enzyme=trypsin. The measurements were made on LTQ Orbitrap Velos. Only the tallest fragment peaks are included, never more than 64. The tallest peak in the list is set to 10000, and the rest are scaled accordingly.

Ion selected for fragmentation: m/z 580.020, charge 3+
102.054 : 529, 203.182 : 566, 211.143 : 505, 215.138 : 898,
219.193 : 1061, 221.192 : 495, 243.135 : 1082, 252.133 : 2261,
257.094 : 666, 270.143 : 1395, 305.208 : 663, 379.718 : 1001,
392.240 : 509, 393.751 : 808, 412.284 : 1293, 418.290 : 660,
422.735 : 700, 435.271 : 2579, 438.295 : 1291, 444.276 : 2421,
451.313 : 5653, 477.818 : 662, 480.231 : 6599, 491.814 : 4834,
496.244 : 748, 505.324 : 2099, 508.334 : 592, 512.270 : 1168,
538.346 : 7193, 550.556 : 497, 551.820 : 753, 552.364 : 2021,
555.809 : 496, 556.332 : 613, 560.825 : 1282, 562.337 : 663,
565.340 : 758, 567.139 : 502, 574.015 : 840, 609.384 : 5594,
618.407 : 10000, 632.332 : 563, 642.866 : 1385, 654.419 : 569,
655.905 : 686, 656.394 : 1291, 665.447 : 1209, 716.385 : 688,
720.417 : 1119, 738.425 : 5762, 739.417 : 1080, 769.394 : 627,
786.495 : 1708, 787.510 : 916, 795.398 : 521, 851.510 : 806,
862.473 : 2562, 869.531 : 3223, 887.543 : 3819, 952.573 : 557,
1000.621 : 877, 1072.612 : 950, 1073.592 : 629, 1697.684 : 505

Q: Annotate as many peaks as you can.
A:
m/z 451.313: y1
m/z 538.346: y2
m/z 609.384: y3
m/z 738.425: y4
m/z 851.510: y5
m/z 560.825: y8(2+)
m/z 392.240: b1
m/z 505.324: b2
m/z 618.407: b3
m/z 786.495: b5
m/z 887.543: b6
m/z 1000.621: b7
m/z 720.417: y4-H2O
m/z 551.820: y8-H2O(2+)
m/z 869.531: b6-H2O
m/z 574.015: parent-H2O(3+)
m/z 211.143: int. LP
m/z 215.138: int. TL
m/z 252.133: int. PAT-H2O
m/z 270.143: int. PAT
m/z 512.270: int. PATLE
m/z 102.054: imm(E)
m/z 305.208: whole tag

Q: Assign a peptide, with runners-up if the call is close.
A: (itraq8)-SLLPATLEASK(itraq8)
Reliability: almost certain
Close rivals: none found

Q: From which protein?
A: Ribosome biogenesis protein NEP1 (PTTT1_LOCUS55135, A0A8J9X9L5), residues 109 to 119.